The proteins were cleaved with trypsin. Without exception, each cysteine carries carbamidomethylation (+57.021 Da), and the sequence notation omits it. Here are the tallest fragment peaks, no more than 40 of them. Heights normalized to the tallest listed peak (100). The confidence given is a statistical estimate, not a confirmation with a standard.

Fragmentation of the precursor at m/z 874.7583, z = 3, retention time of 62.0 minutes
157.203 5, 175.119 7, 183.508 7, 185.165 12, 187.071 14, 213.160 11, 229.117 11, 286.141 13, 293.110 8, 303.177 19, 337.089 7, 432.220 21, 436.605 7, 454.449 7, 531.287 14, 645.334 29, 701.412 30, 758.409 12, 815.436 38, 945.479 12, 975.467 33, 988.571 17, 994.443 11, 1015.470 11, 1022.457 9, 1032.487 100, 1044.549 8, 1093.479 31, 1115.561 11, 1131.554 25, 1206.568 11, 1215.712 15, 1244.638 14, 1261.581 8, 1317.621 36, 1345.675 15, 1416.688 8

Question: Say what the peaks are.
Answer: y1 175.119; a2 185.165; int(GE) 187.071; b2 213.160; int(EV) 229.117; int(VGE) 286.141; int(EY) 293.110; y2 303.177; y3 432.220; y4 531.287; y5 645.334; y6 758.409; y7 815.436; y8 975.467; y9-17 1015.470; b9 1022.457; y9 1032.487; b10 1093.479; y10 1131.554; b11 1206.568; y12 1317.621; y13 1416.688

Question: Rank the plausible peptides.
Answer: VLGMEEYAEALVGEVGCGLNVEQR
Estimated probability: 99%
Alternative assignments: none